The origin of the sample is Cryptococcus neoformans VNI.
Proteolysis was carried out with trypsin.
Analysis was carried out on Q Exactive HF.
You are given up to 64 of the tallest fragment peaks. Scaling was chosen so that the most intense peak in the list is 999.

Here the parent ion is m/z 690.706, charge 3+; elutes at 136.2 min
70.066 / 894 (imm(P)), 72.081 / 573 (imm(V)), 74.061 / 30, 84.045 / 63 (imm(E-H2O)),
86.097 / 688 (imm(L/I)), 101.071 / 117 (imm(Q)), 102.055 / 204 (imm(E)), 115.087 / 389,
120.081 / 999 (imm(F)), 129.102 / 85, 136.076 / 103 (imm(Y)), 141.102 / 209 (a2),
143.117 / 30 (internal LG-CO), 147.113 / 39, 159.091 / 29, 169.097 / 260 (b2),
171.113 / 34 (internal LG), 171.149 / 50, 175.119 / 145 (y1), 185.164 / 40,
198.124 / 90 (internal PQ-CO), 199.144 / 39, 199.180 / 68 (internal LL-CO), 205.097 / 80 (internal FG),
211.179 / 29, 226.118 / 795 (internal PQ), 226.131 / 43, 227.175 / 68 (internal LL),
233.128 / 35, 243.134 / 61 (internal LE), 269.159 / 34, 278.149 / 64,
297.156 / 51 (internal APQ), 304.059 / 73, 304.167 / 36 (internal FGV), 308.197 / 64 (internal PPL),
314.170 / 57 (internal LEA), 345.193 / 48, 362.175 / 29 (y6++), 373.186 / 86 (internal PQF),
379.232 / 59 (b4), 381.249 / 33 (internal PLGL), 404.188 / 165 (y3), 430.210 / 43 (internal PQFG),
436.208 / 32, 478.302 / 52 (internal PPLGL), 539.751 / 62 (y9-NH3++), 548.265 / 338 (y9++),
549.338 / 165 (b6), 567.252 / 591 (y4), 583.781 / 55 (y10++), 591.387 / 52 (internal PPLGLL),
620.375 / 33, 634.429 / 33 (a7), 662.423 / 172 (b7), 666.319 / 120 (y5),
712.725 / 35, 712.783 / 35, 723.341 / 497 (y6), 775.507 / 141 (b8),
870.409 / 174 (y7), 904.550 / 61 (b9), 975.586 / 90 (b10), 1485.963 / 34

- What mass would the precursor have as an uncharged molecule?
  2069.096 Da = 3 × (m/z − 1.00728).

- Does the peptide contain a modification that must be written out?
  Modifications to report: none.

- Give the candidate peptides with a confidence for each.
  APPLGLLLEAPQFGVYNDR [0.99]